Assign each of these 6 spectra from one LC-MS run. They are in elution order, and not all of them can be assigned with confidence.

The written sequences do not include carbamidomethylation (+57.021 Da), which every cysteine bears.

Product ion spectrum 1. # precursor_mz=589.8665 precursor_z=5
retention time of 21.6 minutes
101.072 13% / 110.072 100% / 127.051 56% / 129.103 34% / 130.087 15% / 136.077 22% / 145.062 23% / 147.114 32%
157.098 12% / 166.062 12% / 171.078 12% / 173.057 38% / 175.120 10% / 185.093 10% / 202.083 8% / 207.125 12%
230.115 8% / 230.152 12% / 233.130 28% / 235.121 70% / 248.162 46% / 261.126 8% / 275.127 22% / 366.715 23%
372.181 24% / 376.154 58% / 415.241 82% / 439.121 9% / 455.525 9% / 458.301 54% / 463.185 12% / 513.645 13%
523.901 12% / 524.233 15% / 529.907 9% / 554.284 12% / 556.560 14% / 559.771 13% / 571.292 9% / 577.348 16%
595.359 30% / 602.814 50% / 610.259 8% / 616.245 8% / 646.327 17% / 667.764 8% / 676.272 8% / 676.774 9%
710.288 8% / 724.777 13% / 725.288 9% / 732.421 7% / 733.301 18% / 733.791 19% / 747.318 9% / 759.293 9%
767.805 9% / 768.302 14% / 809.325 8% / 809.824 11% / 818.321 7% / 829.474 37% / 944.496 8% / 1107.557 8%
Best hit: GDNSSNHHHHNNNSTSPYDPHHPITK isolated at M+1 (confidence 0.95)
Mods: none; Theoretical neutral mass: 2943.2781 Da
Peak assignments: 110.072 H immonium, 129.103 y1-H2O, 130.087 y1-NH3, 136.077 Y immonium, 145.062 a2, 147.114 y1, 157.098 internal-SP-CO, 173.057 b2, 185.093 internal-SP, 202.083 internal-NS, 207.125 internal-PH-CO, 230.152 y2-H2O, 233.130 internal-PY-CO, 235.121 internal-PH, 248.162 y2, 261.126 internal-PY, 275.127 internal-HH, 366.715 y6 2+, 372.181 internal-PHH, 376.154 internal-PYD, 415.241 y7 2+, 458.301 y4, 463.185 internal-SPYD, 554.284 y9 2+, 577.348 y5-H2O, 595.359 y5, 602.814 y10 2+, 646.327 y11 2+, 667.764 b12-NH3 2+, 676.272 b12 2+, 676.774 b12 2+ M+1, 724.777 b13-NH3 2+, 732.421 y6, 733.301 b13 2+, 767.805 b14-H2O 2+, 768.302 b14-NH3 2+, 818.321 b15-H2O 2+, 829.474 y7, 944.496 y8, 1107.557 y9

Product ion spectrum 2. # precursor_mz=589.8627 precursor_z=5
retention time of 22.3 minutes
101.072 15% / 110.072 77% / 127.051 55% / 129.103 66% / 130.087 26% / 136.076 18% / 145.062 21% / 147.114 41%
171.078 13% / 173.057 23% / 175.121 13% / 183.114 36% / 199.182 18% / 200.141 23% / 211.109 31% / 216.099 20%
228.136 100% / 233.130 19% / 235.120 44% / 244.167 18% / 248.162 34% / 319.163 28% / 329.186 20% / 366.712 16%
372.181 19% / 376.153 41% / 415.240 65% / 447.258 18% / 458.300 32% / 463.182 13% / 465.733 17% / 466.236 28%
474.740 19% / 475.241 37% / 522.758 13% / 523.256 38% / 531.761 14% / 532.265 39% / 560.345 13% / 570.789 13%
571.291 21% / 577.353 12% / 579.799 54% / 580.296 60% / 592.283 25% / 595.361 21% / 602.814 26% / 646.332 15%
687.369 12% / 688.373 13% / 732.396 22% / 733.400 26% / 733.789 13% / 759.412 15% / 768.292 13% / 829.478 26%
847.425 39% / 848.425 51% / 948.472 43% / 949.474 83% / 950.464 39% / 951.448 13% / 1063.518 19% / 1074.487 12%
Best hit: GDNSSNHHHHN[Deamidated]NNSTSPYDPHHPITK (confidence 0.20); GDNSSN[Deamidated]HHHHNNNSTSPYDPHHPITK (confidence 0.20); GDNSSNHHHHNNN[Deamidated]STSPYDPHHPITK (confidence 0.15); GDN[Deamidated]SSNHHHHNNNSTSPYDPHHPITK (confidence 0.15); other (confidence 0.30)
Same sequence; the site is what is uncertain.
Peak assignments for the leading candidate: 110.072 H immonium, 129.103 y1-H2O, 130.087 y1-NH3, 136.076 Y immonium, 145.062 a2, 147.114 y1, 173.057 b2, 248.162 y2, 366.712 y6 2+, 372.181 internal-PHH, 376.153 internal-PYD, 415.240 y7 2+, 458.300 y4, 463.182 internal-SPYD, 577.353 y5-H2O, 595.361 y5, 602.814 y10 2+, 646.332 y11 2+, 733.789 b13 2+, 768.292 b14-H2O 2+, 829.478 y7

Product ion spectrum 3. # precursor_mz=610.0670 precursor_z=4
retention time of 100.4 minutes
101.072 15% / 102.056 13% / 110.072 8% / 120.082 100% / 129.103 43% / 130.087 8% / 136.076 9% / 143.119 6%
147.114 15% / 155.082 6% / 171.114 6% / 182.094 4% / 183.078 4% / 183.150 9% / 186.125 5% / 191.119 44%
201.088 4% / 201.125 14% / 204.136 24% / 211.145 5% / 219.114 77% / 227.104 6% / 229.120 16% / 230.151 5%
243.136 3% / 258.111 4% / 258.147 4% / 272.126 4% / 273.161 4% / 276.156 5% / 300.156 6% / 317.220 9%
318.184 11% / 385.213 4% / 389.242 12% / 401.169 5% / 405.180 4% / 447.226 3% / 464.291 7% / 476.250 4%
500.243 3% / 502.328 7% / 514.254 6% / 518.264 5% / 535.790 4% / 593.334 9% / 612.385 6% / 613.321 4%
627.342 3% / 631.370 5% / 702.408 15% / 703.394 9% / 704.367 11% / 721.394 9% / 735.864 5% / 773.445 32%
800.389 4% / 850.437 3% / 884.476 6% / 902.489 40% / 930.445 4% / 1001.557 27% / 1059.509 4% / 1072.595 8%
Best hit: QAETKPEYKPLSDEVQEFIGK isolated at M+1 (confidence 0.90)
Mods: none; Theoretical neutral mass: 2435.2220 Da
Peak assignments: 101.072 a1, 102.056 E immonium, 120.082 F immonium, 129.103 y1-H2O, 130.087 y1-NH3, 136.076 Y immonium, 147.114 y1, 182.094 b2-H2O, 183.078 b2-NH3, 186.125 y2-H2O, 204.136 y2, 317.220 y3, 318.184 internal-FIG, 405.180 internal-QEF, 447.226 internal-EFIG, 464.291 y4, 518.264 internal-KPEY, 593.334 y5, 704.367 y6-NH3, 721.394 y6, 735.864 b13-NH3 2+, 800.389 b14-NH3 2+

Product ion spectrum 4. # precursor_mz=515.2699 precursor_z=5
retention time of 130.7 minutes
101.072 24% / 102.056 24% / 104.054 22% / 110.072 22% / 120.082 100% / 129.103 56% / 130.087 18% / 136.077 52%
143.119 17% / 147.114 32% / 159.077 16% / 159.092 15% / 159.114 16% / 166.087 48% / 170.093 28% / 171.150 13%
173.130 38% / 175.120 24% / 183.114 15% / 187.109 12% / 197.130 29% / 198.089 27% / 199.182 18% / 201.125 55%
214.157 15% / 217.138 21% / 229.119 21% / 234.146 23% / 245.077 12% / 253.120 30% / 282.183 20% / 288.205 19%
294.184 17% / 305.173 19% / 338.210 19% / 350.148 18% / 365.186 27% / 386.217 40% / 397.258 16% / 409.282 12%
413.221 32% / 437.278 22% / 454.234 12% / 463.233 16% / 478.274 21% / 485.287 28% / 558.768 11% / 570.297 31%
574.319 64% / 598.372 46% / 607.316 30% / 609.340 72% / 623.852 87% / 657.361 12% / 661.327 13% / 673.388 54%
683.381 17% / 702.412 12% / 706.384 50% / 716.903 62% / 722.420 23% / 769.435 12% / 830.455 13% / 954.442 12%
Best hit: QLDEELKDYLNQNMILPDHLK isolated at M+3 (confidence 0.55); other (confidence 0.45)
Peak assignments: 101.072 a1, 102.056 E immonium, 104.054 M immonium, 110.072 H immonium, 129.103 y1-H2O, 130.087 y1-NH3, 136.077 Y immonium, 147.114 y1, 214.157 a2, 305.173 y5 2+, 397.258 y3, 558.768 b9-H2O 2+, 609.340 y5, 722.420 y6, 954.442 b8-NH3

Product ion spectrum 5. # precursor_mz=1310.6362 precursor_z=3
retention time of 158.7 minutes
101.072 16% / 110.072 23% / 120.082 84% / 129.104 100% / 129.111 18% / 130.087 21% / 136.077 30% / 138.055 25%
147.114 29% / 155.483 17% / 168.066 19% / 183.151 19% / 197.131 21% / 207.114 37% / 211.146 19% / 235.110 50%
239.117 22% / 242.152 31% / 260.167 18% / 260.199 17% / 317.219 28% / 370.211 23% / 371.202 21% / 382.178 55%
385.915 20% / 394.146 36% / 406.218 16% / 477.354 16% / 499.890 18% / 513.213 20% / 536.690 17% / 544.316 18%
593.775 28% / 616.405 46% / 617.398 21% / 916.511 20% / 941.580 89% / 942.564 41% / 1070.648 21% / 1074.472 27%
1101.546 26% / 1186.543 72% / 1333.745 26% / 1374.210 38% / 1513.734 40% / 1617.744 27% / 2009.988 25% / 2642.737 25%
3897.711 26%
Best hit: SFFMDFKPTDNEEGNDIYNSIETYKPLDSVIGIK isolated at M+3 (confidence 0.45); other (confidence 0.55)
Peak assignments: 120.082 F immonium, 129.104 y1-H2O, 130.087 y1-NH3, 136.077 Y immonium, 147.114 y1, 207.114 a2, 235.110 b2, 260.199 y2, 317.219 y3, 382.178 b3, 394.146 internal-FMD, 513.213 b4, 616.405 y6, 941.580 y9

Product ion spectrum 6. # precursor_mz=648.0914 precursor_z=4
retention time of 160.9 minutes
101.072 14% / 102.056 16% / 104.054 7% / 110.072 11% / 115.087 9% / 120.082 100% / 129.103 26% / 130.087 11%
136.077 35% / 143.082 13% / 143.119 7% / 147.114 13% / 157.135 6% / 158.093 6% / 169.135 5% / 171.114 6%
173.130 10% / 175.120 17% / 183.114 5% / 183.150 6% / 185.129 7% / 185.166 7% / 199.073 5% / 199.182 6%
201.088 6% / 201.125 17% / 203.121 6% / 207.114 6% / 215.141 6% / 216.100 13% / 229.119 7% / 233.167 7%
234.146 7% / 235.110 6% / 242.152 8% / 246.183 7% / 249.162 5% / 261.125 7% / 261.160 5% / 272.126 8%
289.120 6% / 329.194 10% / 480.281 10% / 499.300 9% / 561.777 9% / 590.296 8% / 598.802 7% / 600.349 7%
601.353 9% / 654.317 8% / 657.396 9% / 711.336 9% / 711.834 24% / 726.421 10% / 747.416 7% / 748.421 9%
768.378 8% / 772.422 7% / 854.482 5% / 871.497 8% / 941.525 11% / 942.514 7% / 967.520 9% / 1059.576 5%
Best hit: KELNHLEEEGQN[Deamidated]LLSQFVAYVK (confidence 0.85); KELNHLEEEGQNLLSQFVAYVK isolated at M+1 (confidence 0.10)
The extra dalton could be deamidation or an isotope peak.
Mods: deamidation on N12; Theoretical neutral mass: 2588.3122 Da
Peak assignments for the leading candidate: 101.072 Q immonium, 102.056 E immonium, 110.072 H immonium, 120.082 F immonium, 129.103 y1-H2O, 130.087 y1-NH3, 136.077 Y immonium, 147.114 y1, 246.183 y2, 480.281 y4, 561.777 b9 2+, 590.296 b10 2+, 654.317 b11 2+, 711.834 b12 2+, 726.421 y6, 768.378 b13 2+, 854.482 y7, 941.525 y8

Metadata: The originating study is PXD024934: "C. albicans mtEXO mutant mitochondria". The sample is from Candida albicans. Digested with trypsin. Setup: LTQ Orbitrap Elite, HCD.